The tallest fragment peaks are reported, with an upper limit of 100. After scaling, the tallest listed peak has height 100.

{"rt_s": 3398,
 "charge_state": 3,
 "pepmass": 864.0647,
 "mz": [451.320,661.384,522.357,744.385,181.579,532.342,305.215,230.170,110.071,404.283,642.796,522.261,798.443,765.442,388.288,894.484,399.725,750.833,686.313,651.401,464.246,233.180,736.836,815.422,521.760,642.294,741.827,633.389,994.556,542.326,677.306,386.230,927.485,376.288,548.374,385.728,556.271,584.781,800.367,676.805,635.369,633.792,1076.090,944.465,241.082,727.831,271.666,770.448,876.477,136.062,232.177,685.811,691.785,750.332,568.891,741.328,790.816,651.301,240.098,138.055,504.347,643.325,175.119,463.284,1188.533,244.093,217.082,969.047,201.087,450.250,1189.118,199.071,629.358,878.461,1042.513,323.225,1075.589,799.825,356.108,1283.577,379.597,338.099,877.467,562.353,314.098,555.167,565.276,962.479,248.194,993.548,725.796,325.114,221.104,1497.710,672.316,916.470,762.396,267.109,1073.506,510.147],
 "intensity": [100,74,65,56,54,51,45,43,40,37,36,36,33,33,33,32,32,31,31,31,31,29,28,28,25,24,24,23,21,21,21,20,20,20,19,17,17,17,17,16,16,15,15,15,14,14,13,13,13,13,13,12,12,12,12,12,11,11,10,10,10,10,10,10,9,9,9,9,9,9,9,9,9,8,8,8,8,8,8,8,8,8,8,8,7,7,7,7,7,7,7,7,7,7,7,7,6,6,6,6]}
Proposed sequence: [TMTpro]-VQEHEDS[Phospho]GDSEVENEAK[TMTpro] (probable) or [TMTpro]-VQEHEDSGDS[Phospho]EVENEAK[TMTpro] (unlikely)
Localization is not certain.
PTMs: a TMTpro tag on the N-terminus, phosphorylation on S7 and a TMTpro tag on K17
Elemental formula: C91[13C]14H167N24[15N]4O45P
Precursor mass error: -0.2 ppm
Share of listed intensity explained: 49%
Bonds covered: 12 of 16
Organism: Homo sapiens
Measured neutral mass: 2589.172 Da
Residues whose order the peaks leave open: S7-E11
Assigned peaks under the best match: imm. H at 110.071; internal SE-H2O at 199.071; internal EA at 201.087; internal SE at 217.082; internal EN at 244.093; internal EH at 267.109; intact tag at 305.215; a1 at 376.288; b4++ at 399.725; b1 at 404.283; y1 at 451.320; b5++ at 464.246; a2 at 504.347; b6++ at 521.760; y2 at 522.357; b2 at 532.342; b7-H3PO4++ at 556.271; b8-H3PO4++ at 584.781; a3 at 633.389; b9-H3PO4++ at 642.294; b9-H3PO4++ isotope at 642.796; y3 at 651.401; b3 at 661.384; b10-H3PO4++ at 685.811; b10-H2O++ at 725.796; b11-H3PO4++ at 750.332; y4 at 765.442; a4 at 770.448; b4 at 798.443; y5-H2O at 876.477; y5-NH3 at 877.467; y5 at 894.484; b5 at 927.485; y6 at 993.548; b6 at 1042.513; b9-H3PO4 at 1283.577

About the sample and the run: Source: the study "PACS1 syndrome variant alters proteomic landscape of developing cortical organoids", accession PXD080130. The specimen is from Homo sapiens. Experimental condition: material: cortical organoids. For digestion, trypsin was used. Spectra were acquired by HCD fragmentation; the instrument was Orbitrap Fusion Lumos.